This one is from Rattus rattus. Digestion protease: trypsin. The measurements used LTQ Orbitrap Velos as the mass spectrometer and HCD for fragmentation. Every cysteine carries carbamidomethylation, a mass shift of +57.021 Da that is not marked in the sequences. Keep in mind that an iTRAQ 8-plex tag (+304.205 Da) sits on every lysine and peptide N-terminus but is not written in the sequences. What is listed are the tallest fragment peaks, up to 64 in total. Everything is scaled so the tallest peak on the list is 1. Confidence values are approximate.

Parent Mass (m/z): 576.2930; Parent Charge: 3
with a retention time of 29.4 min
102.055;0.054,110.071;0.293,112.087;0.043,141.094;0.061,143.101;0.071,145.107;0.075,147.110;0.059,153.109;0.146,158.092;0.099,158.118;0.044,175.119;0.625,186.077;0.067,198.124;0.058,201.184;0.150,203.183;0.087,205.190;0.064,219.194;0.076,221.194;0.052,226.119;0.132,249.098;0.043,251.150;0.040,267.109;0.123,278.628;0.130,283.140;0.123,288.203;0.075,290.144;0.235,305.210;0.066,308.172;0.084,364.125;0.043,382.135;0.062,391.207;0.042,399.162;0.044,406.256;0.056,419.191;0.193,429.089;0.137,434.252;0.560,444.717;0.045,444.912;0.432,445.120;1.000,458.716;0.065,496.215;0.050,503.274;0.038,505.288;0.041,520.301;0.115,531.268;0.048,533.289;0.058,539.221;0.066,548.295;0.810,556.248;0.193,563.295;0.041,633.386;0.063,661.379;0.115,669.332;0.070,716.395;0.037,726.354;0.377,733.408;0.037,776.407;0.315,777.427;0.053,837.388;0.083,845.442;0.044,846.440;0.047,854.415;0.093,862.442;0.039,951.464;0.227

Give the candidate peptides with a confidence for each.
* ENLDPQGLHEDR | high, 99%

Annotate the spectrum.
102.06 -> Imm-E, 110.07 -> Imm-H, 112.09 -> Imm-R-NH3, 158.09 -> y1-NH3+, 175.12 -> y1+, 198.12 -> internal PQ-CO, 226.12 -> internal PQ, 249.10 -> internal HE-H2O, 251.15 -> internal LH, 267.11 -> internal HE, 278.63 -> y4++, 283.14 -> internal PQG, 290.14 -> y2+, 305.21 -> cleaved tag, 308.17 -> internal GLH, 364.13 -> internal HED-H2O, 382.14 -> internal HED, 406.26 -> a1+, 419.19 -> y3+, 434.25 -> b1+, 520.30 -> a2+, 531.27 -> b2-NH3+, 533.29 -> internal PQGLH, 539.22 -> y4-NH3+, 548.30 -> b2+, 556.25 -> y4+, 633.39 -> a3+, 661.38 -> b3+, 669.33 -> y5+, 726.35 -> y6+, 776.41 -> b4+, 837.39 -> y7-NH3+, 854.42 -> y7+, 951.46 -> y8+

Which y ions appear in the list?
y1, y2, y3, y4, y5, y6, y7 and y8.

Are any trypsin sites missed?
No site was missed.

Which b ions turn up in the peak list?
b1, b2, b3 and b4.

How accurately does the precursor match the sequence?
-1.0 ppm, based on a calculated m/z of 576.2936.